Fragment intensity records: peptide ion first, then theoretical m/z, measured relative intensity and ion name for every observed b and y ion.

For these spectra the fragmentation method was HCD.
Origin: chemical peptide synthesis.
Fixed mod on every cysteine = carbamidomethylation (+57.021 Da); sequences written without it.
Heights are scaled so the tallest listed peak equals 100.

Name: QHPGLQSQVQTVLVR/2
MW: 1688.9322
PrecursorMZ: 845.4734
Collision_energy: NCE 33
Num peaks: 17
175.119 18 y1
266.125 66 b2
274.187 4 y2
387.271 6 y3
552.283 5 b10^2
587.388 5 y5
712.915 63 y13^2
715.446 13 y6
748.374 3 b7
781.444 5 y14^2
814.515 8 y7
942.573 8 y8
1029.605 22 y9
1157.664 16 y10
1270.748 5 y11
1327.769 13 y12
1424.822 100 y13

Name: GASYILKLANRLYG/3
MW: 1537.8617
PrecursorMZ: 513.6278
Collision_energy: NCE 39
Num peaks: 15
129.066 34 b2
216.098 8 b3
239.103 6 y2
467.777 21 y8^2
492.245 2 b5
508.288 5 y4
524.319 10 y9^2
580.861 5 y10^2
622.331 20 y5
662.393 4 y11^2
693.368 72 y6
806.452 100 y7
934.547 52 y8
1047.631 33 y9
1160.715 6 y10

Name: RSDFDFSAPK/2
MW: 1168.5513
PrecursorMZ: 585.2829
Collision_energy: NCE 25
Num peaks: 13
147.113 5 y1
244.166 90 y2
315.203 8 y3
359.167 11 b3
402.235 3 y4
428.185 3 b7^2
549.303 25 y5
621.263 35 b5
768.331 5 b6
811.398 7 y7
855.363 11 b7
926.400 100 b8
1013.457 1 y9

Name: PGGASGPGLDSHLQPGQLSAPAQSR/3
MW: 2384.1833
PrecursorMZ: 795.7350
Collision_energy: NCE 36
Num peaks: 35
155.081 13 b2
175.119 5 y1
212.103 24 b3
262.151 2 y2
283.140 26 b4
370.172 5 b5
427.194 3 b6
461.247 2 y4
517.239 15 b12^2
524.246 1 b7
556.296 3 y11^2
558.299 25 y5
573.781 4 b13^2
581.268 4 b8
629.337 12 y6
637.810 4 b14^2
694.352 4 b9
716.369 31 y7
778.876 1 b17^2
788.913 1 y15^2
809.379 7 b10
829.453 17 y8
896.411 7 b11
957.511 5 y9
980.006 3 y19^2
1008.516 2 y20^2
1014.533 12 y10
1033.470 9 b12
1111.585 100 y11
1144.573 1 y24^2
1146.554 4 b13
1239.644 15 y12
1274.612 7 b14
1352.728 8 y13
1576.819 1 y15

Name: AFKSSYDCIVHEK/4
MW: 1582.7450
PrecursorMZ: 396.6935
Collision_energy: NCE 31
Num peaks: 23
147.113 27 y1
207.111 6 y3^2
219.113 6 b2
256.645 7 y4^2
276.155 30 y2
313.187 2 y5^2
393.202 21 y6^2
413.214 88 y3
434.240 2 b4
450.716 19 y7^2
455.887 4 y11^3
512.283 100 y4
521.272 15 b5
532.247 14 y8^2
575.763 8 y9^2
619.280 17 y10^2
625.367 38 y5
683.327 7 y11^2
684.335 3 b6
785.397 23 y6
799.362 2 b7
900.424 29 y7
1063.488 8 y8

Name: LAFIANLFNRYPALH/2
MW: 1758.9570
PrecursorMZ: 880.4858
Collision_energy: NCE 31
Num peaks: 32
156.077 100 y1
185.128 11 b2
269.161 17 y2
332.197 36 b3
340.198 2 y3
437.251 24 y4
445.281 6 b4
516.318 4 b5
580.832 5 b10^2
600.314 5 y5
622.830 3 y10^2
630.361 5 b6
658.349 6 y11^2
662.364 2 b11^2
714.891 5 y12^2
743.445 4 b7
746.409 2 b13^2
756.415 6 y6
788.425 8 y13^2
823.944 4 y14^2
870.458 12 y7
890.513 1 b8
1017.526 25 y8
1130.611 11 y9
1160.657 9 b10
1244.653 23 y10
1315.691 31 y11
1323.721 11 b11
1420.774 3 b12
1428.775 6 y12
1491.811 10 b13
1604.895 24 b14